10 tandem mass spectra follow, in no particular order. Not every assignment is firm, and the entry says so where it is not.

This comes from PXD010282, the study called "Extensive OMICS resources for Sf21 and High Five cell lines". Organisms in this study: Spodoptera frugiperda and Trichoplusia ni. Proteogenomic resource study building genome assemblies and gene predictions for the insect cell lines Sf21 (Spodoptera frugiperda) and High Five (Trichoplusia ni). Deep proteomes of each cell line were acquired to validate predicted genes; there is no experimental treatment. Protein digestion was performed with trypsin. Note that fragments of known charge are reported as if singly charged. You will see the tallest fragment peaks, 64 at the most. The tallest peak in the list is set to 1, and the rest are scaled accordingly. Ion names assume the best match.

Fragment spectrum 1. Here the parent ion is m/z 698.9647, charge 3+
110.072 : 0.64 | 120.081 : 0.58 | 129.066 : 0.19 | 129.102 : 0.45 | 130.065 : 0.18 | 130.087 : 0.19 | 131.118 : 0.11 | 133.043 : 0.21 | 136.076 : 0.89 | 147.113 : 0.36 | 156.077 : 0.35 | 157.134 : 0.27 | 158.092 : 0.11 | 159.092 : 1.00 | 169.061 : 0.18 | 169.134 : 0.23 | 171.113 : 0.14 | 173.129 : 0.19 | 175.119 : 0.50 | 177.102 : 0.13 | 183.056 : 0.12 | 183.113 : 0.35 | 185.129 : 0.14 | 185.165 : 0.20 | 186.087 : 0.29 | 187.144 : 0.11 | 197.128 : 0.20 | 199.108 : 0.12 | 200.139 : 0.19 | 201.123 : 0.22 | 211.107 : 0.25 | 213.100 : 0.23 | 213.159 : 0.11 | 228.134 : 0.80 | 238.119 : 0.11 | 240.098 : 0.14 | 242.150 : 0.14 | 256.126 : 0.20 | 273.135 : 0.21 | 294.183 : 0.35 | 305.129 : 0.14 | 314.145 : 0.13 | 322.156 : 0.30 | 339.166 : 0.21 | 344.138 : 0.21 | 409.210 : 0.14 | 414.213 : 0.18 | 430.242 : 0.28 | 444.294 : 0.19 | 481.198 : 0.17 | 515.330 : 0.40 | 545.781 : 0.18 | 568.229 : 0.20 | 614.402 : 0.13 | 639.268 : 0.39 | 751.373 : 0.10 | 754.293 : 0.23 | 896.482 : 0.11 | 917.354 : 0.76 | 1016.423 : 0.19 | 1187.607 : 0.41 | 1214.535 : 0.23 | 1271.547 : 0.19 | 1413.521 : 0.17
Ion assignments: 156.077 y1 +H; 213.100 y2 +G; 344.138 y3 +M; 481.198 y4 +H; 568.229 y5 +S; 639.268 y6 +A; 754.293 y7 +D; 917.354 y8 +Y; 1016.423 y9 +V; 1214.535 y11 +PT; 1271.547 y12 +G; 228.134 b2 +IN; 414.213 b3 +W; 211.107 b2-NH3; 200.139 a2; 171.113 int PT-CO; 173.129 int TV-CO; 183.113 int TV-H2O; 199.108 int PT; 201.123 int TV; 110.072 imm(H); 133.043 imm(C(cam)); 136.076 imm(Y); 159.092 imm(W)
Rank 1: INWYSC(cam)GPTVYDASHMGH
Match confidence: very strong
Monoisotopic mass: 2093.8724 Da
Error: -0.1 ppm
Matched intensity: 49%

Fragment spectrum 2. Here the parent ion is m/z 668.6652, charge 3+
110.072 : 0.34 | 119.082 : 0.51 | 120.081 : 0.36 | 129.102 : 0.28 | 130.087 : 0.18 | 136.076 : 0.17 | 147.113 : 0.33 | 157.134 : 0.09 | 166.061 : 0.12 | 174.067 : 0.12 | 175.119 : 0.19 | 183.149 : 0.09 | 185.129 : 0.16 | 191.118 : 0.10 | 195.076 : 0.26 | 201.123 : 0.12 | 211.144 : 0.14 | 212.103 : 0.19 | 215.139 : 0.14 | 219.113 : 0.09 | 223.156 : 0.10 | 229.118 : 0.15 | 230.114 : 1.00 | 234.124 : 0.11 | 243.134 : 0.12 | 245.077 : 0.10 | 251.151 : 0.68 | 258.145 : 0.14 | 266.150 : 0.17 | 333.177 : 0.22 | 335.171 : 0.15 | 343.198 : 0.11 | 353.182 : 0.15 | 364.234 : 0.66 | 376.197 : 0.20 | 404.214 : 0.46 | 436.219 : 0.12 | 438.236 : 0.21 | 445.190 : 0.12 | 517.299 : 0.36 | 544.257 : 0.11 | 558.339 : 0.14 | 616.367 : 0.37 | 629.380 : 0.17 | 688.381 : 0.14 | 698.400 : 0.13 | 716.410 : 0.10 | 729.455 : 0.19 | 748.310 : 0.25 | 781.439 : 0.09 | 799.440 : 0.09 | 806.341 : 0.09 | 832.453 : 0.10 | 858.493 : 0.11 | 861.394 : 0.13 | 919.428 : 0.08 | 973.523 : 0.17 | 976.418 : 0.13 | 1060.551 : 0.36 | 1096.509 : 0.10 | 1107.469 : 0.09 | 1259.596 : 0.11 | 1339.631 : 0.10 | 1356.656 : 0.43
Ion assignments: 147.113 y1 +K; 438.236 y3 +YQ; 688.381 y5 +HI; 1259.596 y10; 1356.656 y11 +P; 230.114 b2 +TQ; 343.198 b3 +I; 129.102 y1-H2O; 130.087 y1-NH3; 258.145 y2-NH3; 1339.631 y11-NH3; 212.103 b2-H2O; 110.072 imm(H); 120.081 imm(F); 136.076 imm(Y)
Rank 1: TQIAFSPNN(deam)NEVHIYQK
Match confidence: very weak
Other contenders: TQIAFSPNNN(deam)EVHIYQK - very weak; TQIAFSPN(deam)NNEVHIYQK - very weak
Too few site-determining ions to place the modification firmly.

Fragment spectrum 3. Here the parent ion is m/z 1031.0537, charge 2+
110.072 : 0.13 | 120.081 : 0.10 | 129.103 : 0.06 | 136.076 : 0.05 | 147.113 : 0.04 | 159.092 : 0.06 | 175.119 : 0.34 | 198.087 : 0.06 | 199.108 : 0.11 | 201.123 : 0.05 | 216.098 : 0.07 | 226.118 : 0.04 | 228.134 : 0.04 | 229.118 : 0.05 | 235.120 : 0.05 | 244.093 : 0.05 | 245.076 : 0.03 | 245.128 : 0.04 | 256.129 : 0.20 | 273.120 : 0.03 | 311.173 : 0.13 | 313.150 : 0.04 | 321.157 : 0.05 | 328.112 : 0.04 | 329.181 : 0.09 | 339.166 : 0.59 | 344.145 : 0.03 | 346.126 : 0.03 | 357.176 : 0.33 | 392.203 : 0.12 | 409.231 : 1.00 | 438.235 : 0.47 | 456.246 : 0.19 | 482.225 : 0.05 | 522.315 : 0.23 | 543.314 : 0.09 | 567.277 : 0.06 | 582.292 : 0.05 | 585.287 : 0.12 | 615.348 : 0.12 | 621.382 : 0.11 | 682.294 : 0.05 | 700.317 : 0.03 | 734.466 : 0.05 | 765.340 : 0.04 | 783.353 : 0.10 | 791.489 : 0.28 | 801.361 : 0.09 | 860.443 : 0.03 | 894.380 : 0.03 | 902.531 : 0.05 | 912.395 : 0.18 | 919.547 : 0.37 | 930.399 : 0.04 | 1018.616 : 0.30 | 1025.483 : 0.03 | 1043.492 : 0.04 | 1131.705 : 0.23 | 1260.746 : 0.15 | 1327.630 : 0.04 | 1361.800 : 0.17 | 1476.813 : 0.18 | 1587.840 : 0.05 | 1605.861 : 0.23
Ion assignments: 175.119 y1 +R; 409.231 y3 +PH; 522.315 y4 +I; 621.382 y5 +V; 734.466 y6 +L; 791.489 y7 +G; 919.547 y8 +Q; 1018.616 y9 +V; 1131.705 y10 +L; 1260.746 y11 +E; 1361.800 y12 +T; 1476.813 y13 +D; 1605.861 y14 +E; 199.108 b2 +(fo)-IG; 256.129 b3 +G; 357.176 b4 +T; 456.246 b5 +V; 585.287 b6 +E; 700.317 b7 +D; 801.361 b8 +T; 930.399 b9 +E; 1043.492 b10 +L; 1327.630 b13 +VQG; 392.203 y3-NH3; 1587.840 y14-H2O; 339.166 b4-H2O; 438.235 b5-H2O; 567.277 b6-H2O; 783.353 b8-H2O; 912.395 b9-H2O; 1025.483 b10-H2O; 228.134 a3; 329.181 a4; 198.087 int GGT-H2O; 201.123 int TV; 216.098 int GGT; 229.118 int VE; 235.120 int PH; 245.076 int ED; 328.112 int EDT-H2O; 344.145 int VED; 346.126 int EDT; 110.072 imm(H)
Rank 1: (fo)-IGGTVEDTELVQGLVIPHR
Match confidence: strong
Monoisotopic mass: 2060.0902 Da
Error: +1.3 ppm
Matched intensity: 85%

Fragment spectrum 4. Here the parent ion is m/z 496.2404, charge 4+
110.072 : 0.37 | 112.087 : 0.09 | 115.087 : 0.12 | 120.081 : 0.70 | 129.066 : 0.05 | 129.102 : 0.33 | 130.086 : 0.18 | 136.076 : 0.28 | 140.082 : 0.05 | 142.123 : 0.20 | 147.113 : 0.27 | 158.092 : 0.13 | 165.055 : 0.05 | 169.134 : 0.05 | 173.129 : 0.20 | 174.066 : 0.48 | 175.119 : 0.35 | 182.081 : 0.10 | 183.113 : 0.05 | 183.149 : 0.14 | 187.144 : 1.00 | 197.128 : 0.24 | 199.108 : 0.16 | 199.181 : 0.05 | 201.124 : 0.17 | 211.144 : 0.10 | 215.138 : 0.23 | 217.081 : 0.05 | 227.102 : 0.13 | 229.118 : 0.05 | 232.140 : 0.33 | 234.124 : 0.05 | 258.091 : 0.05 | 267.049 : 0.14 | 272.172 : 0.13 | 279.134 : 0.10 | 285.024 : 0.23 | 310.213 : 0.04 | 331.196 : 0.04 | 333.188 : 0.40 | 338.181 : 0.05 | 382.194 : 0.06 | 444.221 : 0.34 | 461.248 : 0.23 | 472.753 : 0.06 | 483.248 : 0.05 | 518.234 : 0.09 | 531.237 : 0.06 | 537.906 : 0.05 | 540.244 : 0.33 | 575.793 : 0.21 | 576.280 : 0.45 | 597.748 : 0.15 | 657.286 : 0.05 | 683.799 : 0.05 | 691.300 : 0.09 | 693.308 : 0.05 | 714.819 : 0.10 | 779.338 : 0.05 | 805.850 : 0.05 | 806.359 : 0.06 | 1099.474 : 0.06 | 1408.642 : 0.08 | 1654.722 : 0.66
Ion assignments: 175.119 y1 +R; 232.140 y2 +G; 333.188 y3 +T; 461.248 y4 +Q; 576.280 y5 +D; 691.300 y6 +D; 714.819 y13 2+; 779.338 y14 2+ +E; 1654.722 y15 +P; 215.138 b2 +IT; 158.092 y1-NH3; 444.221 y4-NH3; 197.128 b2-H2O; 310.213 b3-H2O; 187.144 a2; 173.129 int SL-CO; 183.113 int SL-H2O; 183.149 int LP-CO; 199.108 int PE-CO; 201.124 int SL; 211.144 int LP; 217.081 int ES; 227.102 int PE; 229.118 int ID; 112.087 imm(R-NH3)
Rank 1: ITLPESLETGVIDDQTGR + a calcium ion in place of two protons (+37.947 Da) (site open)
Match confidence: strong

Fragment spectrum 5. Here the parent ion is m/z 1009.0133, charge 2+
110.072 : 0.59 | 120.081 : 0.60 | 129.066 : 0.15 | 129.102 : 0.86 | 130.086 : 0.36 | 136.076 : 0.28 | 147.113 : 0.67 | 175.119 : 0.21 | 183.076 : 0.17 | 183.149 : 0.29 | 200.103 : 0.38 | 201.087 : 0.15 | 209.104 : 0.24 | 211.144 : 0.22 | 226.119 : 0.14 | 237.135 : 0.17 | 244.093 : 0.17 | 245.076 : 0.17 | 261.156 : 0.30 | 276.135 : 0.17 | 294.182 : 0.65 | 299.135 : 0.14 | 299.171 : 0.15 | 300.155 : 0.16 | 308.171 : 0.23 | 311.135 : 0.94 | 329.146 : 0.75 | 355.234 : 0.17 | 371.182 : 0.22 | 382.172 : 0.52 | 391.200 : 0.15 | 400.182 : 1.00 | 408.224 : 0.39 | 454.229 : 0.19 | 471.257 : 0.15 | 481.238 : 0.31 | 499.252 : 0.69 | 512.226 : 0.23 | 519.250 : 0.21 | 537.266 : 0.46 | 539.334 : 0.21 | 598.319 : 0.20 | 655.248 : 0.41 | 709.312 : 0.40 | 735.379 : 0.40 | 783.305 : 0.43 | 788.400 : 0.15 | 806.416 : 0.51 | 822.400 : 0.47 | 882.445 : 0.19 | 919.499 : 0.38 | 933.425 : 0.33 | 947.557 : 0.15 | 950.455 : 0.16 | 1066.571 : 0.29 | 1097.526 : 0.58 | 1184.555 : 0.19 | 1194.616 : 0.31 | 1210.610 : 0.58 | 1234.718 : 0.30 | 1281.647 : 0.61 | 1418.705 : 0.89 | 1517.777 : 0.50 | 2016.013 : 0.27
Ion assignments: 147.113 y1 +K; 294.182 y2 +F; 408.224 y3 +N; 537.266 y4 +E; 709.312 y6 +GD; 822.400 y7 +L; 950.455 y8 +Q; 1097.526 y9 +F; 1210.610 y10 +L; 1281.647 y11 +A; 1418.705 y12 +H; 1517.777 y13 +V; 201.087 b2 +EA; 329.146 b3 +Q; 400.182 b4 +A; 499.252 b5 +V; 598.319 b6 +V; 735.379 b7 +H; 806.416 b8 +A; 919.499 b9 +L; 1066.571 b10 +F; 1194.616 b11 +Q; 129.102 y1-H2O; 130.086 y1-NH3; 391.200 y3-NH3; 933.425 y8-NH3; 183.076 b2-H2O; 311.135 b3-H2O; 382.172 b4-H2O; 481.238 b5-H2O; 788.400 b8-H2O; 471.257 a5; 2016.013 parent; 200.103 int AQ; 209.104 int HA; 237.135 int VH; 244.093 int EN; 245.076 int DE; 276.135 int FQ; 299.171 int QAV; 308.171 int VHA; 110.072 imm(H); 120.081 imm(F)
Rank 1: EAQAVVHALFQLGDENFK isolated at M+1
Match confidence: very strong
Monoisotopic mass: 2015.0112 Da
Matched intensity: 79%

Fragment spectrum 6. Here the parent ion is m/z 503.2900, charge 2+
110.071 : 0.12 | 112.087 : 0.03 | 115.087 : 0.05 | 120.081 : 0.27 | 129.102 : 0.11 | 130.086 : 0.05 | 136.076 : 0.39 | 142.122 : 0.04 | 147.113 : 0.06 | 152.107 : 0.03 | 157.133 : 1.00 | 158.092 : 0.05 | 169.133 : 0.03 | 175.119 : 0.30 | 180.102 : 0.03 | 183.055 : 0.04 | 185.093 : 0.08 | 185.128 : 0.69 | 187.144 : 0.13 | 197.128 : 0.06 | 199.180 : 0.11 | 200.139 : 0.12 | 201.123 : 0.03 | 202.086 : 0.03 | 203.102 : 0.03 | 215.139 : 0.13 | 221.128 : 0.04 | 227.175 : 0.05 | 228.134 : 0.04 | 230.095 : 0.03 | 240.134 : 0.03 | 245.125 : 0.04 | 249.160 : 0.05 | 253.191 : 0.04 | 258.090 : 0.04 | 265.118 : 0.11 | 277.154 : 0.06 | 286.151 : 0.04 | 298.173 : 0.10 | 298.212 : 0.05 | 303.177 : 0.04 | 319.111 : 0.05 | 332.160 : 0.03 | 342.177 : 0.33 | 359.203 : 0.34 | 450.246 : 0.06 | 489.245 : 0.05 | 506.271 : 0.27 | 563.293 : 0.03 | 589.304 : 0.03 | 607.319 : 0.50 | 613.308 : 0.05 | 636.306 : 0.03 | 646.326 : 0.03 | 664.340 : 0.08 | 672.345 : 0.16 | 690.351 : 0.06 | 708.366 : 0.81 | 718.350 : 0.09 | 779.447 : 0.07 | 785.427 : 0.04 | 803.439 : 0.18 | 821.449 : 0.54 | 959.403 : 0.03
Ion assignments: 175.119 y1 +R; 359.203 y3 +PS; 506.271 y4 +F; 607.319 y5 +T; 708.366 y6 +T; 821.449 y7 +L; 185.128 b2 +AL; 298.212 b3 +L; 158.092 y1-NH3; 245.125 y2-NH3; 342.177 y3-NH3; 489.245 y4-NH3; 589.304 y5-H2O; 690.351 y6-H2O; 803.439 y7-H2O; 157.133 a2; 185.093 int PS; 187.144 int LT-CO; 197.128 int LT-H2O; 199.180 int LL-CO; 203.102 int TT; 215.139 int LT; 227.175 int LL; 332.160 int FPS; 112.087 imm(R-NH3); 120.081 imm(F)
Rank 1: ALLTTFPSR
Match confidence: very strong
Monoisotopic mass: 1004.5655 Da
Error: -0.0 ppm
Matched intensity: 71%

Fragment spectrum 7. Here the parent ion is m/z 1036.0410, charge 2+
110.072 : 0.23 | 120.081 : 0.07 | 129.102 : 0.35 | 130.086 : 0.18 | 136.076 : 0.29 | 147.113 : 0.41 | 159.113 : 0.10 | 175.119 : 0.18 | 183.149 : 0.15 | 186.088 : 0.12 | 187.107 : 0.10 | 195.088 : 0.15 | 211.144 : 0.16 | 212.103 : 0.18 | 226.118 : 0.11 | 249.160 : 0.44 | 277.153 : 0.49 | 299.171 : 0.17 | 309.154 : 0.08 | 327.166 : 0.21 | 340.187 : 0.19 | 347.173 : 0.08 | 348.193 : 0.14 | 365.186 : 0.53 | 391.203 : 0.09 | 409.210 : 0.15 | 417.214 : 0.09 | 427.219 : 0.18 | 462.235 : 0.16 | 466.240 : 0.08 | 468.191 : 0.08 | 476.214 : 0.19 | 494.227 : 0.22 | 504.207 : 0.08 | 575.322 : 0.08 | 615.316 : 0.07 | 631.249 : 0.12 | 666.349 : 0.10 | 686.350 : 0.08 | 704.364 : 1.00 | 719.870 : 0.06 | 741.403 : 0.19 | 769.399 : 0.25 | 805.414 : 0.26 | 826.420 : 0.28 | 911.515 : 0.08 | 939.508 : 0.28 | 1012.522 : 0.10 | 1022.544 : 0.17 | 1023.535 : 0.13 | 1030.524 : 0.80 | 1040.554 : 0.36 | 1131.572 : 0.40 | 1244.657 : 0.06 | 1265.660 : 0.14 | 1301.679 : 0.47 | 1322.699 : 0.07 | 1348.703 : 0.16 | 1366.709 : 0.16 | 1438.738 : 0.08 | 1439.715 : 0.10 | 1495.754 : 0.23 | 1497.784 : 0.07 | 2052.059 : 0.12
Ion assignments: 147.113 y1 +K; 365.186 y3 +SM; 494.227 y4 +E; 704.364 y6 +PL; 805.414 y7 +T; 1030.524 y9 +PQ; 1131.572 y10 +T; 1244.657 y11 +I; 1301.679 y12 +G; 1438.738 y13 +H; 719.870 y13 2+; 1495.754 y14 +G; 277.153 b2 +YI; 348.193 b3 +A; 462.235 b4 +N; 575.322 b5 +L; 769.399 b7 +GH; 826.420 b8 +G; 939.508 b9 +I; 1040.554 b10 +T; 1265.660 b12 +PQ; 1366.709 b13 +T; 129.102 y1-H2O; 130.086 y1-NH3; 347.173 y3-H2O; 476.214 y4-H2O; 686.350 y6-H2O; 1012.522 y9-H2O; 615.316 b6-NH3; 1022.544 b10-H2O; 1023.535 b10-NH3; 1348.703 b13-H2O; 249.160 a2; 741.403 a7; 911.515 a9; 183.149 int PL-CO; 186.088 int AN; 195.088 int GH; 211.144 int PL; 226.118 int PQ; 299.171 int IAN; 309.154 int TPQ-H2O; 327.166 int TPQ; 340.187 int PLE; 427.219 int PLES; 666.349 int PQTPLE; 110.072 imm(H); 136.076 imm(Y)
Rank 1: YIANLGHGITPQTPLESMK isolated at M+1
Match confidence: very strong
Monoisotopic mass: 2069.0616 Da
Matched intensity: 87%

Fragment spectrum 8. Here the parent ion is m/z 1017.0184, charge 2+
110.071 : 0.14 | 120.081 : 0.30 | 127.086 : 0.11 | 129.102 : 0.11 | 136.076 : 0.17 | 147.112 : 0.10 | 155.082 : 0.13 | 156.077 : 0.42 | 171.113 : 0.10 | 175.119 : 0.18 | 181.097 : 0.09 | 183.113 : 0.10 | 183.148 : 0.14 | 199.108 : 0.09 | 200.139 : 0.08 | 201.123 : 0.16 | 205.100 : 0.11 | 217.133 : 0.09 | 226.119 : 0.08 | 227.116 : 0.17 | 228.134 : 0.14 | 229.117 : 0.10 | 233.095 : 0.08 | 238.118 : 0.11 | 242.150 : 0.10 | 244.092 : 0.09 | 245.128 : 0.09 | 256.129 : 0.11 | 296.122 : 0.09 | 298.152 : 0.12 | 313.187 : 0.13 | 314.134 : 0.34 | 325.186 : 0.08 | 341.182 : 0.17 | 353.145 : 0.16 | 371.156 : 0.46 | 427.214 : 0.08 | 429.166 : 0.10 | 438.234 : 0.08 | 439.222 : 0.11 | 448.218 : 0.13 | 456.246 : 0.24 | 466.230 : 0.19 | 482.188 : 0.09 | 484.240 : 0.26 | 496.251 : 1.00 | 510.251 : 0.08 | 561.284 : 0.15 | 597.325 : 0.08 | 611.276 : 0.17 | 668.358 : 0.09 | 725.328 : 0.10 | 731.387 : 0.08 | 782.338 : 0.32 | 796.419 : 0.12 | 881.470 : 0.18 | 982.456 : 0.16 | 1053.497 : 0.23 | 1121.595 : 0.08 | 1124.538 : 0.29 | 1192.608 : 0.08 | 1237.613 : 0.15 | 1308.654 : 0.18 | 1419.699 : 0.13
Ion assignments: 156.077 y1 +H; 227.116 y2 +A; 298.152 y3 +A; 496.251 y5 +PT; 611.276 y6 +D; 725.328 y7 +N; 782.338 y8 +G; 982.456 y10 +TV; 1053.497 y11 +A; 1124.538 y12 +A; 1237.613 y13 +L; 1308.654 y14 +A; 155.082 b2 +GP; 256.129 b3 +T; 371.156 b4 +D; 484.240 b5 +I; 597.325 b6 +L; 796.419 b8 +QA; 1419.699 y15-NH3; 238.118 b3-H2O; 353.145 b4-H2O; 466.230 b5-H2O; 127.086 a2; 228.134 a3; 456.246 a5; 171.113 int PT-CO; 181.097 int PT-H2O; 183.113 int TV-H2O; 199.108 int PT; 201.123 int TV; 229.117 int DI; 242.150 int LQ; 296.122 int PTD-H2O; 313.187 int LQA; 314.134 int PTD; 341.182 int PTAA; 668.358 int PTDILQ; 110.071 imm(H)
Rank 1: GPTDILQALAATVGNDPTAAH
Match confidence: very strong
Monoisotopic mass: 2032.0225 Da
Error: -0.1 ppm
Matched intensity: 71%

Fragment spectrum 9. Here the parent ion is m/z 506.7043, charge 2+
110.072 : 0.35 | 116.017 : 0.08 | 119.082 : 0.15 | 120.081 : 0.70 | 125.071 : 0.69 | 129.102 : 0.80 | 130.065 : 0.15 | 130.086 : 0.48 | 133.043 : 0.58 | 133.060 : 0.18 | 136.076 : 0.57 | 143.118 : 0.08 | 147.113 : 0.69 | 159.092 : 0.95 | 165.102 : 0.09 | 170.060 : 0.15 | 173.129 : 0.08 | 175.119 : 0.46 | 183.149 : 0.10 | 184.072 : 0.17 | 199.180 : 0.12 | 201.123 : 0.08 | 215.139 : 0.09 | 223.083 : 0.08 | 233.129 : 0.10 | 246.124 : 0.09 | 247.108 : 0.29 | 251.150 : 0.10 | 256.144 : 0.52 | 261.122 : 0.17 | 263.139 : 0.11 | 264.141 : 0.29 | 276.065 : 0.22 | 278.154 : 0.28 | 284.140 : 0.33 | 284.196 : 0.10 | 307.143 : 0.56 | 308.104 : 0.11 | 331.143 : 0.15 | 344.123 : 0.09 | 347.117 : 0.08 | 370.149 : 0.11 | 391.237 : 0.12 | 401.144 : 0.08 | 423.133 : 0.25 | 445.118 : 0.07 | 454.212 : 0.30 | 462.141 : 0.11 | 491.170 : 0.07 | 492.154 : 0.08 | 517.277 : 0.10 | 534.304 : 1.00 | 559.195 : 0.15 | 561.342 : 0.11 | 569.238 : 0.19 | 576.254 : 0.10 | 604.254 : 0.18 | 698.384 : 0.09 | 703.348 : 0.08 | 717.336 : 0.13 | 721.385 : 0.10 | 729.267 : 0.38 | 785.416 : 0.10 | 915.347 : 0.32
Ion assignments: 147.113 y1 +K; 307.143 y2 +C(cam); 454.212 y3 +F; 569.238 y4 +D; 729.267 y5 +C(cam); 915.347 y6 +W; 284.140 b2 +PW; 559.195 b4 +C(cam)D; 129.102 y1-H2O; 130.086 y1-NH3; 256.144 a2; 423.133 int C(cam)DF; 462.141 int WC(cam)D; 120.081 imm(F); 133.043 imm(C(cam)); 159.092 imm(W)
Rank 1: PWC(cam)DFC(cam)K
Match confidence: very strong
Monoisotopic mass: 1011.3943 Da
Error: -0.2 ppm
Matched intensity: 47%

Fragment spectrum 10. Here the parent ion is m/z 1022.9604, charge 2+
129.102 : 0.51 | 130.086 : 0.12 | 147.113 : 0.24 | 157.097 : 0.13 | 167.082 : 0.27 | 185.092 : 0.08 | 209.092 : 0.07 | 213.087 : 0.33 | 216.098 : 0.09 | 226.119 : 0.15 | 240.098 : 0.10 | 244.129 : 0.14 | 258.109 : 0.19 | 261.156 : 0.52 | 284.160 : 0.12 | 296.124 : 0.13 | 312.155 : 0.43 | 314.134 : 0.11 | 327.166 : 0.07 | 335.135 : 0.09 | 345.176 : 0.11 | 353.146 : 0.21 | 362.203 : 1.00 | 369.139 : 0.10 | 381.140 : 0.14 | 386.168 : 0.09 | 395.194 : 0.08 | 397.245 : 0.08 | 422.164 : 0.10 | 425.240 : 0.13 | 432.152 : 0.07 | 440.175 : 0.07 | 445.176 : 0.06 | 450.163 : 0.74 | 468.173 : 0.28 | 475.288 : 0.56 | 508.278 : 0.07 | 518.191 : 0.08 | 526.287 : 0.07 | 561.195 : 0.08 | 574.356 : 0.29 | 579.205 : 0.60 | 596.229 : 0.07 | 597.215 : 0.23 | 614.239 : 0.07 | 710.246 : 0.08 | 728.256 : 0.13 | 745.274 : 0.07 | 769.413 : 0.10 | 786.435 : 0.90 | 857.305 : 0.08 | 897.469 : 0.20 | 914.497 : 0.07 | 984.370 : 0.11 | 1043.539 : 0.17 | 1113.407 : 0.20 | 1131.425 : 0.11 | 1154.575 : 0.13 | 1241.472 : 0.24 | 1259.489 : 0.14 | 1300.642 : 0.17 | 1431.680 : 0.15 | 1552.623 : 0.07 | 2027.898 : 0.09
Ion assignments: 147.113 y1 +K; 261.156 y2 +N; 362.203 y3 +T; 475.288 y4 +I; 574.356 y5 +V; 786.435 y7 +PD; 914.497 y8 +Q; 1043.539 y9 +E; 1300.642 y11 +EQ; 1431.680 y12 +M; 614.239 b6; 1131.425 b10; 1259.489 b11 +Q; 129.102 y1-H2O; 130.086 y1-NH3; 244.129 y2-NH3; 345.176 y3-NH3; 769.413 y7-NH3; 897.469 y8-NH3; 1154.575 y10-NH3; 381.140 b4-NH3; 468.173 b5-NH3; 596.229 b6-H2O; 597.215 b6-NH3; 728.256 b7-NH3; 857.305 b8-NH3; 984.370 b9-H2O; 1113.407 b10-H2O; 1241.472 b11-H2O; 1552.623 b14-H2O; 216.098 a2; 157.097 int PS-CO; 167.082 int PS-H2O; 185.092 int PS; 213.087 int PD; 226.119 int QP; 240.098 int EQ-H2O; 258.109 int EQ; 296.124 int PSE-H2O; 312.155 int PDV; 314.134 int PSE; 386.168 int QEQ; 425.240 int PDVI; 445.176 int PSEM; 518.191 int EMEQ; 526.287 int PDVIT
Rank 1: QN(deam)GPSEMEQEQPDVITNK
Match confidence: very strong
Monoisotopic mass: 2043.9055 Da
Error: +0.4 ppm
Matched intensity: 77%